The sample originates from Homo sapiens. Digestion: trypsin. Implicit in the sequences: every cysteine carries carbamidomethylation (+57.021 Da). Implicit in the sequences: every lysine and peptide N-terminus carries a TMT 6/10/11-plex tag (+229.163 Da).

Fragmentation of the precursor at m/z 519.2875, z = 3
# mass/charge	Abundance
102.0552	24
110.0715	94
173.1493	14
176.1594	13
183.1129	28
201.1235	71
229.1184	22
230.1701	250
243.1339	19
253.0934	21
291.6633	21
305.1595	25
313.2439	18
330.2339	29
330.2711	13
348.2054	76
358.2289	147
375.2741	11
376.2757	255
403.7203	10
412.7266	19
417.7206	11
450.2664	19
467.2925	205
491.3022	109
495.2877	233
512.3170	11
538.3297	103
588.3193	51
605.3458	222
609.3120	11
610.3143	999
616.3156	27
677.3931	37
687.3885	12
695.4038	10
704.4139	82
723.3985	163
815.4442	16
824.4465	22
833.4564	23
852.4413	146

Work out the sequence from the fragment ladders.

The precursor at m/z 519.2875, charge 3+, has a neutral mass of 1554.841 Da.

y ladder from the C-terminus, baseline water + proton = 19.018:
y1 376.2757: +357.2579 = K(+229.16)
y2 491.3022: +115.0265 = D
y3 605.3458: +114.0436 = N
y4 704.4139: +99.0681 = V
y5 833.4564: +129.0425 = E
Difference between MH+ and the last y ion: 722.39 = a gap, left open

b ladder (N-terminus first), start = proton (1.007):
b1 358.2289: +357.2216 = Q with the terminal +229.16
b2 495.2877: +137.0588 = H
b3 610.3143: +115.0266 = D
b4 723.3985: +113.0842 = L/I
b5 852.4413: +129.0428 = E

Calculated mass 1554.841 Da; matched peptide QHDLEVNDK. The masses do not tell L from I, so that choice is not read from the ladders.

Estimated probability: 99%
Peak identities: 376.2757 = y1, 491.3022 = y2, 605.3458 = y3, 704.4139 = y4, 833.4564 = y5, 358.2289 = b1, 495.2877 = b2, 610.3143 = b3, 723.3985 = b4, 852.4413 = b5, 588.3193 = y3-NH3, 687.3885 = y4-NH3, 815.4442 = y5-H2O, 417.7206 = b5-H2O++, 330.2339 = a1, 467.2925 = a2, 695.4038 = a4, 824.4465 = a5, 201.1235 = internal-DL-CO, 229.1184 = internal-DL, 243.1339 = internal-LE, 253.0934 = internal-HD, 102.0552 = immonium E, 110.0715 = immonium H, 230.1701 = cleaved tag